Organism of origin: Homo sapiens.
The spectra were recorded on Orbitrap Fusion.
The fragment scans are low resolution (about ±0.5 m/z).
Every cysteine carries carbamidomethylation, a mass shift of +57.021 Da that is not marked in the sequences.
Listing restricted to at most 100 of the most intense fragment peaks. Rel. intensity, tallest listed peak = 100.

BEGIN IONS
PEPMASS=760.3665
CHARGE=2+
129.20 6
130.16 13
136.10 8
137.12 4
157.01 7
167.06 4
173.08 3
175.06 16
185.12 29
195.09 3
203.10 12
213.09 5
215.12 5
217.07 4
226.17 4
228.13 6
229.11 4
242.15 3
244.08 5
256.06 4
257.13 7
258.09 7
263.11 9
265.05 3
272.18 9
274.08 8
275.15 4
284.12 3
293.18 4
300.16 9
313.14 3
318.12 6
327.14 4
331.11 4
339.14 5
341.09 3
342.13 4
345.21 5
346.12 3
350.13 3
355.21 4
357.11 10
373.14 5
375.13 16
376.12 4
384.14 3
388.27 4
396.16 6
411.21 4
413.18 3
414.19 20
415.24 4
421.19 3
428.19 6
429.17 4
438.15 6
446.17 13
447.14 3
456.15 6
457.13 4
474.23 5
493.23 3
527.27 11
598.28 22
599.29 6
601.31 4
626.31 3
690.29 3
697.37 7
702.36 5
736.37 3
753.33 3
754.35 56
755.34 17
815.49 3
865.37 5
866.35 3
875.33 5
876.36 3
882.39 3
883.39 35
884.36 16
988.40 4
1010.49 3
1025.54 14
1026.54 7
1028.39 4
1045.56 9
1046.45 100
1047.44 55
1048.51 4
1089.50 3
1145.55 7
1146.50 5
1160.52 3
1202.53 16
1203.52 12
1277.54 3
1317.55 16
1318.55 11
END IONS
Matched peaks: y1 at 185.12; y2 at 300.16; y4 at 414.19; y5 at 527.27; y6 at 598.28; y7 at 697.37; y8 at 754.35; y9 at 883.39; y10 at 1046.45; y12 at 1202.53; y13 at 1317.55; b2 at 203.10; b3 at 318.12; b4 at 375.13; b5 at 474.23; y1-H2O at 167.06; y3-H2O at 339.14; y4-H2O at 396.16; y8-H2O at 736.37; y9-H2O at 865.37; y10-H2O at 1028.39; b5-H2O at 456.15; a2 at 175.06; a5 at 446.17; y3 or b4-H2O at 357.11; Imm-Y at 136.10; b4 iso1 at 376.12; y4 iso1 at 415.24; y6 iso1 at 599.29; y8 iso1 at 755.34; y9 iso1 at 884.36; y10 iso1 at 1047.44; y12 iso1 at 1203.52; y13 iso1 at 1318.55
Plausible peptides:
  TTDGVYEGVAIGGDR(+10)	high
Chemical formula: C57[13C]6H100N14[15N]4O25
Theoretical neutral mass: 1518.7190 Da
Precursor mass error: -0.3 ppm
Explained intensity: 64%
Protein match: ATP-citrate synthase (ACLY, P53396)
Position in protein: 677-691
Protein's organism: Homo sapiens
Residues whose order the peaks leave open: none